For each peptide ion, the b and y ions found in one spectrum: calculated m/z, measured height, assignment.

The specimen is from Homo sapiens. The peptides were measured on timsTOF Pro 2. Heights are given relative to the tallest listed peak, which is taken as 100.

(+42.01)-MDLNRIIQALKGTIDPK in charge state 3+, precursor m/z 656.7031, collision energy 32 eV
862.972;100.0 "b15++"
402.169;49.2 "b3"
244.166;48.3 "y2"
549.292;45.9 "b9++"
630.346;41.7 "y6"
785.397;33.7 "b6"
1097.577;33.4 "b9"
758.441;30.1 "y7"
672.313;28.3 "b5"
898.025;22.2 "y16++"
805.458;17.9 "b14++"
898.482;16.7 "b7"
871.525;15.8 "y8"
1026.540;14.3 "b8"
1070.620;14.3 "y10"
1210.661;12.8 "b10"
513.774;3.3 "b8++"

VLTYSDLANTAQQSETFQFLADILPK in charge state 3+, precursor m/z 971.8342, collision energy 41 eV
596.342;100.0 "y10++"
711.387;98.5 "y12++"
244.166;96.2 "y2"
1061.544;93.2 "y19++"
882.962;83.4 "y15++"
1149.579;81.2 "b11"
477.271;79.7 "b4"
863.451;79.0 "b8"
1026.026;72.2 "y18++"
769.482;66.9 "y7"
1421.767;62.4 "y12"
357.250;61.7 "y3"
918.481;60.2 "y16++"
564.303;57.1 "b5"
213.160;56.4 "b2"
1405.696;56.4 "b13"
916.550;54.2 "y8"
585.361;48.1 "y5"
1044.609;48.1 "y9"
792.414;46.6 "b7"
656.398;45.9 "y6"
679.330;42.8 "b6"
1078.542;33.1 "b10"
1621.770;22.6 "b15"
1292.725;21.1 "y11"
1277.637;19.5 "b12"
1407.714;15.0 "y25++"
1492.728;6.8 "b14"
1508.800;6.8 "y13"

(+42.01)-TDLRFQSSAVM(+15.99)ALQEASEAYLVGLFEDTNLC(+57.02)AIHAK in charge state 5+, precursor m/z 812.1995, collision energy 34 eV
844.427;100.0 "y15++"
794.893;97.3 "y14++"
900.969;89.1 "y16++"
699.361;66.7 "y6"
539.330;64.4 "y5"
766.382;64.4 "y13++"
982.501;64.4 "y17++"
468.293;63.5 "y4"
218.150;57.1 "y2"
1027.535;57.1 "y9"
355.209;55.7 "y3"
803.405;53.0 "b6"
709.840;52.5 "y12++"
1142.562;52.5 "y10"
683.327;47.9 "b12++"
636.306;47.5 "y11++"
1418.673;38.8 "y12"
1126.057;38.4 "y20++"
1271.605;38.4 "y11"
1018.020;37.9 "y18++"
926.488;35.6 "y8"
890.437;33.3 "b7"
812.445;28.3 "y7"
947.454;22.8 "b17++"

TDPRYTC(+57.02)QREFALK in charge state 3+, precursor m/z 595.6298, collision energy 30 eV
763.346;100.0 "b12++"
819.888;79.4 "b13++"
654.294;76.6 "b10++"
894.377;63.1 "b7"
526.271;59.8 "y8++"
842.417;52.6 "y13++"
446.256;51.7 "y7++"
478.302;49.8 "y4"
734.347;45.9 "b6"
658.327;44.5 "y10++"
727.828;43.5 "b11++"
784.904;43.1 "y12++"
607.345;37.8 "y5"
891.505;34.0 "y7"
589.772;31.6 "b9++"

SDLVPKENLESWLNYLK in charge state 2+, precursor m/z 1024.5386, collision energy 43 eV
316.150;100.0 "b3"
1125.579;75.1 "b10"
537.303;67.5 "y4"
260.197;66.3 "y2"
650.387;50.3 "y5"
1511.774;46.5 "b13"
883.452;45.2 "b8"
415.219;38.8 "b4"
769.409;35.0 "b7"
923.499;35.0 "y7"
836.466;33.1 "y6"
1633.858;33.1 "y13"
423.260;28.0 "y3"
1279.668;28.0 "y10"
1052.541;24.8 "y8"

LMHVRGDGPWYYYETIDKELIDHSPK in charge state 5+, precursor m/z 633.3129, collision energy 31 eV
656.816;100.0 "b11++"
575.285;86.4 "b10++"
762.899;64.6 "y13++"
698.378;64.3 "y12++"
1066.589;54.9 "y9"
533.798;51.3 "y9++"
482.245;47.4 "b9++"
591.312;47.1 "y10++"
925.962;40.9 "y15++"
245.132;40.3 "b2"
738.348;39.6 "b12++"
244.166;39.0 "y2"
844.430;39.0 "y14++"
1007.494;36.7 "y16++"
647.854;35.7 "y11++"
637.360;34.7 "b5"
468.257;32.2 "y4"
1048.980;31.5 "b17++"
934.925;24.4 "b15++"
1113.028;24.0 "b18++"
809.452;23.4 "y7"
1181.616;17.9 "y10"
1312.625;16.2 "b11"
866.430;15.9 "b8"
583.283;14.6 "y5"
938.494;12.0 "y8"
1149.562;8.8 "b10"

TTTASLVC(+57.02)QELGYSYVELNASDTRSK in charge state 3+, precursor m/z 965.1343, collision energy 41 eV
1160.050;100.0 "y20++"
966.471;93.3 "y17++"
691.849;66.8 "y12++"
496.262;63.7 "y9++"
382.698;62.4 "y7++"
462.219;60.5 "b5"
610.318;57.9 "y11++"
845.408;54.7 "y15++"
1110.516;53.8 "y19++"
1295.626;48.9 "y23++"
1261.609;48.0 "b12"
735.365;46.2 "y13++"
1120.559;43.0 "y10"
575.304;42.6 "b6"
1091.504;39.9 "b10"
1260.108;39.0 "y22++"
390.246;38.1 "y3"
1219.628;37.7 "y11"
1030.500;32.3 "y18++"
1632.786;31.8 "y14"
1346.150;31.4 "y24++"
1216.592;30.1 "y21++"
834.403;27.3 "b8"
491.294;26.9 "y4"
991.517;22.0 "y9"
962.461;17.9 "b9"
304.150;17.5 "b3"
674.372;14.8 "b7"

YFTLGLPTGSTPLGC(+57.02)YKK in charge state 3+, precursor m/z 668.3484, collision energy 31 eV
655.323;100.0 "y5"
739.887;86.2 "y14++"
654.834;85.1 "y12++"
711.377;76.6 "y13++"
796.429;68.1 "y15++"
1037.530;67.0 "b10"
846.953;65.4 "y16++"
433.234;56.9 "y7++"
920.487;53.2 "y17++"
966.508;50.5 "y8"
695.376;48.4 "b6"
412.187;43.6 "b3"
1308.662;41.0 "y12"
865.460;39.9 "y7"
1053.540;38.3 "y9"
768.407;32.4 "y6"
950.498;26.1 "b9"
311.139;24.5 "b2"
438.271;4.8 "y3"

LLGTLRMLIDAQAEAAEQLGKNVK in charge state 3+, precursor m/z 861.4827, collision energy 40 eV
1011.638;100.0 "b9"
1197.702;88.9 "b11"
1218.668;88.1 "b23++"
763.424;83.0 "b14++"
629.344;77.8 "y12++"
563.836;75.5 "b10++"
493.785;74.1 "y9++"
545.341;74.1 "y5"
698.903;71.1 "b13++"
663.384;65.9 "b12++"
1169.133;64.5 "b22++"
834.461;62.9 "b16++"
1186.643;62.2 "y11"
393.745;60.0 "y7++"
1325.761;59.3 "b12"
1385.738;56.3 "y13"
658.425;54.8 "y6"
915.526;53.3 "y8"
693.373;51.1 "y13++"
728.891;48.9 "y14++"
898.554;48.1 "b8"
986.563;46.7 "y9"
786.483;45.9 "y7"
1099.602;44.4 "y20++"
1596.878;43.0 "b15"
1057.600;40.0 "y10"
785.470;38.5 "b7"
1126.665;37.0 "b10"
963.012;30.4 "b18++"
798.943;24.4 "b15++"
654.430;17.0 "b6"

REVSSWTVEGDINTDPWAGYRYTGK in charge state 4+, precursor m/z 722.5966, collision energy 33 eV
745.363;100.0 "b6"
623.789;95.0 "b11++"
846.410;90.5 "b7"
657.317;78.5 "y11++"
473.243;73.0 "b8++"
844.431;71.5 "y7"
599.804;68.5 "y10++"
945.479;65.0 "b8"
907.429;62.5 "y16++"
764.863;61.5 "y13++"
422.719;57.5 "y7++"
559.283;55.0 "b5"
915.468;55.0 "y8"
468.245;50.0 "y4"
1101.548;49.5 "y9"
707.841;47.0 "y12++"
1021.484;47.0 "y18++"
423.709;45.0 "b7++"
472.251;43.5 "b4"
878.918;41.5 "y15++"
385.219;40.0 "b3"
971.950;40.0 "y17++"
1131.543;39.5 "b10"
1022.474;38.0 "b18++"
305.182;37.0 "y3"
845.389;32.5 "b15++"
1198.600;28.5 "y10"
566.275;27.5 "b10++"
1074.521;27.0 "b9"
1246.570;21.5 "b11"
1528.718;20.0 "y13"
624.346;12.5 "y5"
821.405;5.0 "y14++"

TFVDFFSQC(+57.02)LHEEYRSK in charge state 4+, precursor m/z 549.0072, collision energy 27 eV
718.833;100.0 "y11++"
341.680;85.4 "y5++"
611.288;59.6 "y9++"
923.415;49.5 "y14++"
1221.568;47.0 "y9"
474.730;44.9 "y7++"
675.317;44.9 "y10++"
865.901;43.9 "y13++"
948.453;42.4 "y7"
463.219;39.9 "b4"
792.367;39.9 "y12++"
757.356;35.9 "b6"
811.394;33.8 "y6"
553.309;32.8 "y4"
249.123;31.3 "b2"
277.158;28.3 "y4++"
610.287;26.3 "b5"
682.352;24.2 "y5"
531.272;11.1 "y8++"

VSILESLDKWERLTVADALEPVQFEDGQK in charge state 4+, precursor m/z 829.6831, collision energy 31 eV
524.259;100.0 "y9++"
426.198;85.5 "y7++"
851.389;83.3 "y7"
1135.107;80.0 "b20++"
723.331;79.4 "y6"
588.780;70.6 "y10++"
1014.044;65.0 "b18++"
645.322;58.9 "y11++"
413.276;55.6 "b4"
447.220;52.8 "y4"
1070.586;46.1 "b19++"
950.458;39.5 "y8"
576.262;35.5 "y5"
1297.197;35.5 "b23++"
1047.510;12.8 "y9"
985.556;5.6 "b9"
1435.253;5.0 "b25++"